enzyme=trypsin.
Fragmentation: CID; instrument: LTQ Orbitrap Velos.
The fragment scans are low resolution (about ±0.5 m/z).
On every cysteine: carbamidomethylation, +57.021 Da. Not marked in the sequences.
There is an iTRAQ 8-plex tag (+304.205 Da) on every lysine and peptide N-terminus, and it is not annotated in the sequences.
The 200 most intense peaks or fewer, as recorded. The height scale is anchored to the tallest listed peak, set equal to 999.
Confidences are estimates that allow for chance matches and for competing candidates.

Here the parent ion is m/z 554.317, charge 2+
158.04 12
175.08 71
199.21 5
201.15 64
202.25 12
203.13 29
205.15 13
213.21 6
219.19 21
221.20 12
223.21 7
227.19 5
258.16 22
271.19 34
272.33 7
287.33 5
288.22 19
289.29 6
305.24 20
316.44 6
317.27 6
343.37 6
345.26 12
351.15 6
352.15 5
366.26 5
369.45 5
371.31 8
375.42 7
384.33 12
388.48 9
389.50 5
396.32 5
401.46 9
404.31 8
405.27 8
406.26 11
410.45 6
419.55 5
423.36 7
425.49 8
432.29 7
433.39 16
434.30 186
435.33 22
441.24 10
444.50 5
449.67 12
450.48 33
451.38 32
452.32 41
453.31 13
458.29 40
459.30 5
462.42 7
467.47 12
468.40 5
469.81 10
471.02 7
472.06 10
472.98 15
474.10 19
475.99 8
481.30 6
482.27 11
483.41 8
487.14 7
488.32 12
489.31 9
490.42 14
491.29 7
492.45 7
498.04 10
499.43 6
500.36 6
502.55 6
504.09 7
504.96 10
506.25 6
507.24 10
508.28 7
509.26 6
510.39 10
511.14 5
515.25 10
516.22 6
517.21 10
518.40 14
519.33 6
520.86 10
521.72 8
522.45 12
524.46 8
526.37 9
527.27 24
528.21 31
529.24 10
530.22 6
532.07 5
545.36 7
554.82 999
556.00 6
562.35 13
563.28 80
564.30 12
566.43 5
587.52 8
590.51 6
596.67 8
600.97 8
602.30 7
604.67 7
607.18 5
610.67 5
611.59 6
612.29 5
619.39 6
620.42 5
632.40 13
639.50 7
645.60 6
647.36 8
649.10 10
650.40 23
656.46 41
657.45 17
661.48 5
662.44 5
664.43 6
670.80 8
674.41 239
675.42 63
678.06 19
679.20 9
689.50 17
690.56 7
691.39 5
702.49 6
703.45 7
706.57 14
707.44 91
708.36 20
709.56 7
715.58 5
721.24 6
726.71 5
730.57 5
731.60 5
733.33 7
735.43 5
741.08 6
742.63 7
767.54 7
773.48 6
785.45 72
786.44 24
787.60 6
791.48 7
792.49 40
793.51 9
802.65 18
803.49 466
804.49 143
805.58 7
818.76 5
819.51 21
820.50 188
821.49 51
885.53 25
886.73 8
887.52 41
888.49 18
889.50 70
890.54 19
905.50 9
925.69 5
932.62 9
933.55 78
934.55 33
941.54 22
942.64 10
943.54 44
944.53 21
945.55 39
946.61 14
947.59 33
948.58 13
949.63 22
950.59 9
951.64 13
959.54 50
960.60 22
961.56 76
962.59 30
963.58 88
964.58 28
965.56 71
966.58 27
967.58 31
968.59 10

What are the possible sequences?
EESGLIR - 99%

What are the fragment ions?
175.08 [y1] | 288.22 [y2] | 458.29 [y4] | 674.41 [y6] | 434.30 [b1] | 563.28 [b2] | 650.40 [b3] | 707.44 [b4] | 820.50 [b5] | 933.55 [b6] | 271.19 [y2-NH3] | 384.33 [y3-NH3] | 656.46 [y6-H2O] | 632.40 [b3-H2O] | 406.26 [a1] | 792.49 [a5] | 435.33 [b1 13C] | 459.30 [y4 13C] | 564.30 [b2 13C] | 657.45 [y6-H2O 13C] | 675.42 [y6 13C] | 708.36 [b4 13C] | 821.49 [b5 13C] | 934.55 [b6 13C]

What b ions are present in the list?
b1, b2, b3, b4, b5 and b6.

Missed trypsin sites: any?
Zero missed sites.

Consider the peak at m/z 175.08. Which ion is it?
It is y1 at m/z 175.08: the last residue (R), charge 1+.

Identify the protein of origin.
Cadherin EGF LAG seven-pass G-type receptor 3 (Celsr3, O88278, Rattus norvegicus), residues 2813 to 2819 (other genes whose proteins hold it: 1).